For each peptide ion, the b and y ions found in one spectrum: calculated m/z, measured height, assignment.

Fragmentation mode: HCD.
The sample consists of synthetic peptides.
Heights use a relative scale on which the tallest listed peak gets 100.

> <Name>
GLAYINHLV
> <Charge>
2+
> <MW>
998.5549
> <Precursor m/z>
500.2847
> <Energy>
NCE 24
mz, Intensity, Ion
118.086, 4, y1
171.113, 65, b2
231.170, 2, y2
242.150, 48, b3
298.182, 1, y5^2
368.229, 8, y3
379.713, 8, y6^2
385.203, 1, b7^2
405.213, 12, b4
415.232, 20, y7^2
441.745, 1, b8^2
471.774, 2, y8^2
482.272, 31, y4
518.297, 3, b5
595.356, 63, y5
758.420, 76, y6
769.399, 4, b7
829.457, 100, y7
882.483, 5, b8

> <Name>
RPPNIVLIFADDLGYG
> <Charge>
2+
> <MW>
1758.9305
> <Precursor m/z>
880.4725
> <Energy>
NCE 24
mz, Intensity, Ion
239.103, 31, y2
409.208, 15, y4
676.372, 42, b12^2
677.409, 27, b6
710.299, 34, y7
761.425, 49, b14^2
842.956, 23, b15^2
857.368, 45, y8
903.577, 100, b8
1050.646, 59, b9
1121.683, 41, b10
1351.737, 52, b12

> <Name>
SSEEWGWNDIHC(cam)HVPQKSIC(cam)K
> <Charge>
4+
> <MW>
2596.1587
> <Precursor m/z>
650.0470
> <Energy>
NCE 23
mz, Intensity, Ion
147.113, 5, y1
175.071, 19, b2
304.114, 5, b3
430.737, 12, y7^2
433.157, 14, b4
502.927, 3, y12^3
579.284, 15, y14^3
619.236, 4, b5
628.816, 8, y10^2
641.310, 54, y15^3
660.317, 100, y16^3
697.345, 7, y11^2
722.344, 94, y17^3
765.358, 50, y18^3
808.372, 44, y19^3
811.401, 5, y13^2
837.383, 9, y20^3
860.466, 12, y7
868.422, 19, y14^2
989.972, 9, y16^2
1083.012, 3, y17^2

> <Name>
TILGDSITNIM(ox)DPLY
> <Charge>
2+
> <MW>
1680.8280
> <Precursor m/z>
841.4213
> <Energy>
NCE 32
mz, Intensity, Ion
182.081, 21, y1
215.139, 91, b2
295.165, 22, y2
328.223, 15, b3
392.218, 100, y3
500.271, 13, b5
507.245, 19, y4
587.304, 21, b6
654.280, 8, y5
700.388, 8, b7
767.364, 6, y6
915.478, 15, b9
1028.562, 23, b10
1290.625, 13, b12

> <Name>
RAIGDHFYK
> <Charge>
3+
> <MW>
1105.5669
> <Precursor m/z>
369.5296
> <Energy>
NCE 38
mz, Intensity, Ion
147.113, 15, y1
228.146, 19, b2
257.143, 8, b5^2
297.655, 2, y4^2
310.176, 11, y2
325.672, 13, b6^2
341.230, 4, b3
398.251, 13, b4
399.206, 1, b7^2
457.245, 3, y3
513.278, 100, b5
594.303, 1, y4
650.337, 12, b6
766.352, 1, y6
797.405, 1, b7

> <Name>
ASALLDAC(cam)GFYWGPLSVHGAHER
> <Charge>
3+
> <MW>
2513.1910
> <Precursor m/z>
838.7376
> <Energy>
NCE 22
mz, Intensity, Ion
175.119, 8, y1
343.198, 14, b4
456.282, 12, b5
571.309, 6, b6
580.302, 11, y11^2
642.346, 10, b7
673.342, 13, y12^2
754.873, 10, y13^2
802.376, 12, b8
856.918, 30, y15^2
936.934, 38, y16^2
972.452, 38, y17^2
1029.966, 100, y18^2
1086.508, 62, y19^2
1143.050, 9, y20^2

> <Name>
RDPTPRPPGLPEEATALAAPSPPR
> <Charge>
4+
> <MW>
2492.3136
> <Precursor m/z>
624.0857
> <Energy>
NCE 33
mz, Intensity, Ion
175.119, 3, y1
272.135, 14, b2
272.172, 2, y2
277.158, 23, y5^2
312.677, 4, y6^2
362.198, 1, b6^2
369.224, 12, y3
395.556, 1, b11^3
438.570, 1, b12^3
456.257, 8, y4
481.584, 5, b13^3
487.762, 1, b9^2
505.263, 5, b14^3
538.946, 7, b15^3
544.304, 24, b10^2
553.309, 100, y5
600.320, 2, b17^3
623.999, 3, b18^3
624.346, 63, y6
657.352, 17, b12^2
695.383, 29, y7
721.873, 25, b13^2
723.390, 2, b6
757.392, 19, b14^2
807.915, 15, b15^2
843.434, 64, b16^2
879.505, 2, y9
885.973, 3, y18^2
899.976, 11, b17^2
935.495, 7, b18^2
971.013, 5, b19^2
980.552, 1, y10

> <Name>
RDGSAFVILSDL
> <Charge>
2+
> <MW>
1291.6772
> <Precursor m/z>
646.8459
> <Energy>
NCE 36
mz, Intensity, Ion
132.102, 11, y1
247.129, 17, y2
272.135, 1, b2
317.651, 2, b6^2
329.157, 1, b3
334.161, 6, y3
367.185, 5, b7^2
416.189, 1, b4
423.727, 1, b8^2
447.245, 3, y4
487.226, 7, b5
523.785, 1, b10^2
560.329, 1, y5
634.294, 43, b6
733.363, 100, b7
846.447, 74, b8
959.531, 13, b9
1046.563, 4, b10
1161.590, 10, b11

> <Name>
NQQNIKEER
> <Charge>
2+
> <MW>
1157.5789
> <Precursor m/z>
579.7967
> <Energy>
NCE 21
mz, Intensity, Ion
175.119, 24, y1
243.109, 48, b2
304.162, 100, y2
433.204, 23, y3
485.210, 16, b4
522.775, 20, y8^2
561.299, 48, y4
598.294, 24, b5
674.383, 19, y5
788.426, 22, y6
855.432, 88, b7
916.485, 96, y7
984.474, 18, b8

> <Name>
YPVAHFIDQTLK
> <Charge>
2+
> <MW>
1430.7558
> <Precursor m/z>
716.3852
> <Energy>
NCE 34
mz, Intensity, Ion
147.113, 100, y1
260.197, 42, y2
261.123, 58, b2
360.192, 12, b3
361.245, 11, y3
431.229, 10, b4
489.303, 14, y4
501.274, 11, y8^2
568.288, 9, b5
604.330, 24, y5
634.854, 40, y11^2
828.440, 9, b7
864.483, 42, y7
943.467, 10, b8
1001.541, 46, y8
1072.579, 42, y9
1171.647, 12, y10

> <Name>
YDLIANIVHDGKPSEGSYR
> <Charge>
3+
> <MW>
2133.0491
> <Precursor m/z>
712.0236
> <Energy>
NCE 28
mz, Intensity, Ion
175.119, 3, y1
279.098, 36, b2
392.182, 44, b3
398.185, 18, y7^2
482.236, 5, y4
490.743, 5, y9^2
505.266, 7, b4
548.257, 2, y10^2
576.303, 3, b5
616.786, 19, y11^2
666.321, 17, y12^2
670.354, 3, b12^2
690.346, 4, b6
698.310, 3, y6
722.863, 10, y13^2
779.884, 34, y14^2
795.363, 33, y7
803.430, 3, b7
815.403, 100, y15^2
871.945, 49, y16^2
928.487, 31, y17^2
980.476, 6, b18^2
980.480, 6, y9
986.000, 17, y18^2
1095.506, 5, y10
1232.565, 4, y11

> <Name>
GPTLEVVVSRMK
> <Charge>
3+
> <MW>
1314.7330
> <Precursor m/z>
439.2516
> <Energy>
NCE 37
mz, Intensity, Ion
147.113, 85, y1
155.081, 29, b2
256.129, 12, b3
278.153, 8, y2
310.681, 4, y5^2
360.215, 5, y6^2
409.749, 4, y7^2
434.254, 9, y3
521.286, 63, y4
620.355, 100, y5
719.423, 62, y6
818.492, 29, y7
947.534, 25, y8

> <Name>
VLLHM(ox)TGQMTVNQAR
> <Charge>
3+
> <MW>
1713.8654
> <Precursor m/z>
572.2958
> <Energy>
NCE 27
mz, Intensity, Ion
175.119, 8, y1
213.160, 13, b2
244.632, 2, y4^2
246.156, 10, y2
294.167, 6, y5^2
344.690, 8, y6^2
356.197, 2, b6^2
374.215, 10, y3
384.707, 2, b7^2
410.211, 6, y7^2
448.737, 28, b8^2
463.303, 3, b4
488.258, 100, y4
514.257, 8, b9^2
564.781, 16, b10^2
587.326, 86, y5
610.338, 3, b5
671.336, 6, b12^2
688.374, 93, y6
695.322, 5, y12^2
711.386, 7, b6
751.864, 16, y13^2
768.407, 19, b7
808.406, 9, y14^2
819.414, 52, y7
896.466, 59, b8
947.473, 7, y8
1027.506, 14, b9
1128.554, 7, b10

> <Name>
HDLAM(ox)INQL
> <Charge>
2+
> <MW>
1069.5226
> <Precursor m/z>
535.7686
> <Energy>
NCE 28
mz, Intensity, Ion
132.102, 29, y1
253.093, 10, b2
260.160, 15, y2
292.628, 35, b5^2
349.171, 7, b6^2
366.177, 8, b3
374.203, 8, y3
406.192, 17, b7^2
437.214, 22, b4
470.221, 40, b8^2
584.250, 100, b5
697.334, 44, b6
811.377, 30, b7
939.435, 19, b8